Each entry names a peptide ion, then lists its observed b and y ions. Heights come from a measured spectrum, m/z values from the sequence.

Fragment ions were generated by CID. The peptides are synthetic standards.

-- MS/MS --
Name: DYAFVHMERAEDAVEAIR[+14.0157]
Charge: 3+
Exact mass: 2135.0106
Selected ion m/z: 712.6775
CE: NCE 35
251.653|1 y4^2; 279.098|11 b2; 302.219|2 y2; 336.706|2 y6^2; 350.135|17 b3; 367.169|2 b6^2;
373.256|4 y3; 458.740|1 y8^2; 494.259|1 y9^2; 497.203|10 b4; 502.298|10 y4; 572.309|6 y10^2;
575.261|5 b9^2; 596.271|22 b5; 601.367|11 y5; 610.779|6 b10^2; 636.831|11 y11^2; 672.404|20 y6;
675.301|20 b11^2; 702.351|30 y12^2; 733.330|24 b6; 768.333|16 b13^2; 770.880|100 y13^2; 787.431|10 y7;
817.867|5 b14^2; 820.415|58 y14^2; 864.371|4 b7; 882.388|8 b15^2; 893.949|28 y15^2; 916.473|4 y8;
917.907|6 b16^2; 929.467|43 y16^2; 974.449|3 b17^2; 987.511|4 y9; 993.413|4 b8; 1010.999|3 y17^2

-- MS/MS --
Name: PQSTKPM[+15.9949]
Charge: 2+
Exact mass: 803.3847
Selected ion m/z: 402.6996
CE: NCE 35
226.119|49 b2; 246.628|1 y4^2; 263.106|17 y2; 313.151|7 b3; 320.177|1 b6^2; 354.173|5 y6^2;
391.201|3 y3; 414.198|3 b4; 492.249|10 y4; 542.293|4 b5; 579.281|100 y5; 639.346|1 b6;
707.339|10 y6

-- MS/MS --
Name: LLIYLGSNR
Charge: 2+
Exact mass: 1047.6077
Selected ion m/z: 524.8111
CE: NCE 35
227.175|47 b2; 289.162|4 y2; 340.259|26 b3; 376.194|15 y3; 411.727|31 y7^2; 433.215|100 y4;
468.269|4 y8^2; 503.323|45 b4; 546.299|42 y5; 616.407|58 b5; 673.428|9 b6; 709.363|75 y6;
760.460|2 b7; 822.447|77 y7; 935.531|1 y8

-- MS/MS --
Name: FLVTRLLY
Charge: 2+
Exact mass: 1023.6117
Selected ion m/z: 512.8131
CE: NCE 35
182.081|22 y1; 261.160|45 b2; 295.165|14 y2; 360.228|9 b3; 365.734|7 b6^2; 382.737|4 y6^2;
408.249|32 y3; 422.276|31 b7^2; 439.279|1 y7^2; 461.276|3 b4; 564.350|8 y4; 617.377|7 b5;
665.398|36 y5; 730.461|25 b6; 764.466|100 y6; 843.545|54 b7; 877.551|2 y7

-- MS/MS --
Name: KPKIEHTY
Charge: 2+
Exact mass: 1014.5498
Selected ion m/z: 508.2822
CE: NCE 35
182.081|8 y1; 226.155|10 b2; 283.129|26 y2; 331.661|1 y5^2; 354.250|3 b3; 367.221|6 b6^2;
395.708|9 y6^2; 417.745|100 b7^2; 420.188|4 y3; 444.235|8 y7^2; 467.334|7 b4; 549.230|4 y4;
596.377|3 b5; 662.314|3 y5; 733.436|31 b6; 790.409|22 y6; 834.483|1 b7; 887.462|21 y7

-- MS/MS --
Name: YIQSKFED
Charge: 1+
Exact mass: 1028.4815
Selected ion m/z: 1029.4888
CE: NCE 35
405.213|15 b3; 410.156|2 y3; 492.245|11 b4; 538.251|12 y4; 620.340|38 b5; 625.283|24 y5;
753.341|14 y6; 767.409|68 b6; 896.451|100 b7

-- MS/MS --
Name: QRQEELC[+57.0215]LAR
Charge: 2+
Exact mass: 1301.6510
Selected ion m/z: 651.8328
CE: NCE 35
246.156|9 y2; 285.167|15 b2; 336.159|2 b5^2; 359.240|11 y3; 392.701|3 b6^2; 413.226|5 b3;
445.724|1 y7^2; 472.716|7 b7^2; 509.753|3 y8^2; 519.271|34 y4; 529.258|5 b8^2; 542.268|43 b4;
564.777|8 b9^2; 587.803|14 y9^2; 632.355|100 y5; 671.311|44 b5; 761.397|72 y6; 784.395|20 b6;
890.440|26 y7; 944.425|16 b7; 1018.499|63 y8; 1057.510|15 b8; 1128.547|43 b9; 1174.600|2 y9

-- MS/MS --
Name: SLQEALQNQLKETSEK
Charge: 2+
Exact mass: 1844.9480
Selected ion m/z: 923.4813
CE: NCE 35
276.155|1 y2; 329.182|13 b3; 363.187|16 y3; 458.225|7 b4; 464.235|34 y4; 529.262|18 b5;
593.278|46 y5; 602.812|3 y10^2; 642.346|19 b6; 659.354|9 y11^2; 691.867|3 b12^2; 694.873|25 y12^2;
721.373|54 y6; 742.391|6 b13^2; 759.394|21 y13^2; 770.404|10 b7; 785.907|3 b14^2; 823.423|43 y14^2;
834.457|40 y7; 850.429|6 b15^2; 879.965|15 y15^2; 884.447|13 b8; 962.515|16 y8; 1012.506|16 b9;
1076.558|100 y9; 1125.590|31 b10; 1204.617|81 y10; 1253.685|6 b11; 1317.701|87 y11; 1382.727|44 b12;
1388.738|47 y12; 1483.775|25 b13; 1517.781|24 y13; 1570.807|7 b14; 1645.839|1 y14; 1699.850|19 b15

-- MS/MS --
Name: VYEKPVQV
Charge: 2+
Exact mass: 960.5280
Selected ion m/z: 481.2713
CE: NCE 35
246.145|4 y2; 263.139|29 b2; 392.182|8 b3; 422.732|100 b7^2; 431.737|8 y7^2; 442.266|7 y4;
520.277|2 b4; 570.361|11 y5; 699.404|57 y6; 716.398|11 b6; 844.456|20 b7; 862.467|4 y7

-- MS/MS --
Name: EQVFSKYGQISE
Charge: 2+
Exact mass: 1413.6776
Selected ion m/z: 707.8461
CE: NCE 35
235.092|26 y2; 258.108|9 b2; 348.177|17 y3; 357.177|12 b3; 441.721|2 b7^2; 470.232|2 b8^2;
476.235|8 y4; 504.245|9 b4; 529.761|5 y9^2; 533.257|12 y5; 534.261|8 b9^2; 579.295|8 y10^2;
591.277|19 b5; 634.320|22 b11^2; 643.325|8 y11^2; 696.320|23 y6; 719.372|5 b6; 824.415|49 y7;
882.436|12 b7; 911.447|100 y8; 939.457|6 b8; 1058.515|81 y9; 1067.516|18 b9; 1157.584|34 y10;
1180.600|23 b10; 1267.632|2 b11

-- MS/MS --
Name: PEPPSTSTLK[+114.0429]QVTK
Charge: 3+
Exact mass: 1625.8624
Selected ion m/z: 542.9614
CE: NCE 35
227.103|10 b2; 248.160|4 y2; 347.229|2 y3; 359.216|2 y5^2; 415.758|4 y6^2; 421.208|1 b4;
466.282|4 y7^2; 475.287|7 y4; 508.240|2 b5; 509.798|3 y8^2; 576.798|2 b10^2; 609.288|3 b6;
652.364|3 y11^2; 690.362|3 b12^2; 696.320|4 b7; 700.891|100 y12^2; 717.425|14 y5; 740.886|4 b13^2;
797.368|4 b8; 830.509|4 y6; 910.452|4 b9; 931.557|1 y7

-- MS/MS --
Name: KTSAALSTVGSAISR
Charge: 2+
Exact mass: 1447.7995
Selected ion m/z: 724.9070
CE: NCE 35
345.201|8 y7^2; 388.219|4 b4; 439.241|100 y9^2; 446.272|4 y4; 459.256|8 b5; 502.275|20 b11^2;
533.304|12 y5; 566.820|4 y12^2; 572.340|24 b6; 590.326|48 y6; 610.336|40 y13^2; 659.372|16 b7;
660.859|8 y14^2; 689.394|32 y7; 760.420|4 b8; 790.442|32 y8; 859.488|20 b9; 877.474|88 y9;
916.510|4 b10; 990.558|44 y10; 1061.595|28 y11; 1074.579|4 b12; 1132.632|12 y12; 1187.663|4 b13;
1219.664|32 y13; 1274.695|12 b14; 1320.712|20 y14

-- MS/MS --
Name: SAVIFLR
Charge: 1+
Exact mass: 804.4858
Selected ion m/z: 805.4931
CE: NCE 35
258.145|71 b3; 288.203|32 y2; 371.229|68 b4; 435.271|21 y3; 518.297|100 b5; 548.355|34 y4;
631.381|32 b6; 647.424|18 y5; 718.461|7 y6